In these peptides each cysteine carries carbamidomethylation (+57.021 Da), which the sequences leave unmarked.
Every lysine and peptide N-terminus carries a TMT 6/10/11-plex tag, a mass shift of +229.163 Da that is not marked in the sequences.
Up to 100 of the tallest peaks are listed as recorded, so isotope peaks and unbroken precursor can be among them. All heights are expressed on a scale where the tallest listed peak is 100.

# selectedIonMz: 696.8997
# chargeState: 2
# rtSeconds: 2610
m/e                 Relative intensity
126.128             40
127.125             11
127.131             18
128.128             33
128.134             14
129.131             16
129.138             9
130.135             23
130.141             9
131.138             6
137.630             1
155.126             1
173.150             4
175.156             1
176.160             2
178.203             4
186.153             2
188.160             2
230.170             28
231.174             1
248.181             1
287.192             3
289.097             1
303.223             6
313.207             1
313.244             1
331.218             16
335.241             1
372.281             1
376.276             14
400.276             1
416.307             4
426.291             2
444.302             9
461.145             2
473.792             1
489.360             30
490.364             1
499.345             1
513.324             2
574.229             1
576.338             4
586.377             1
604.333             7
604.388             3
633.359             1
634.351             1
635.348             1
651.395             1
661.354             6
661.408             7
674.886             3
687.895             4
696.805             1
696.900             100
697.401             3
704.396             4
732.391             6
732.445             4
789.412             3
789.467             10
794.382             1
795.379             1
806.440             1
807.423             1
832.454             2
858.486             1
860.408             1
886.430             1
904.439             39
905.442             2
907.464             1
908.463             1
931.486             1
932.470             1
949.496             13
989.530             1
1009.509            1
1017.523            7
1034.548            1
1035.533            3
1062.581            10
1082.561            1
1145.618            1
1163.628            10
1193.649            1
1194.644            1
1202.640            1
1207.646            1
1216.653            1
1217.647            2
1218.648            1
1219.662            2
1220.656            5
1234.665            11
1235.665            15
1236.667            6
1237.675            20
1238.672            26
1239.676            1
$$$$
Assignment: TLCGAGDIK [99%]
Precursor mass error: +0.0 ppm | Share of listed intensity explained: 77% | Termini: one end was not made by the enzyme | Order taken from the database: none
What each peak is: 126.128 reporter ion, 127.125 reporter ion, 127.131 reporter ion, 128.128 reporter ion, 128.134 reporter ion, 129.131 reporter ion, 129.138 reporter ion, 130.135 reporter ion, 130.141 reporter ion, 131.138 reporter ion, 230.170 cleaved tag, 231.174 cleaved tag M+1, 289.097 CGA internal, 303.223 a1, 331.218 b1, 376.276 y1, 416.307 a2, 426.291 b2-H2O, 444.302 b2, 489.360 y2, 490.364 y2 M+1, 576.338 a3, 586.377 y3-H2O, 604.333 b3, 604.388 y3, 633.359 a4, 661.354 b4, 661.408 y4, 687.895 precursor-H2O(2+), 696.900 precursor(2+), 697.401 precursor(2+) M+1, 704.396 a5, 732.391 b5, 732.445 y5, 789.412 b6, 789.467 y6, 886.430 b7-H2O, 904.439 b7, 905.442 b7 M+1, 931.486 y7-H2O, 932.470 y7-NH3, 949.496 y7, 989.530 a8, 1017.523 b8, 1062.581 y8

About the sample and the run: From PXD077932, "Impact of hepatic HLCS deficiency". The sample material stems from Mus musculus. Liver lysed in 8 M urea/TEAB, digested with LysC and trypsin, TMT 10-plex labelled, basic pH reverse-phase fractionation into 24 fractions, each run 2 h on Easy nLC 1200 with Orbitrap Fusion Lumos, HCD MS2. The sample: run type: fraction series; material: liver; genotype: Hlcs floxed; time: 24 h fasted; tmt mix: eGFP-injected control and iCre-injected Hlcs liver knockout; fraction: 4. For digestion, trypsin was used. Acquisition details: instrument Orbitrap Fusion Lumos, fragmentation HCD.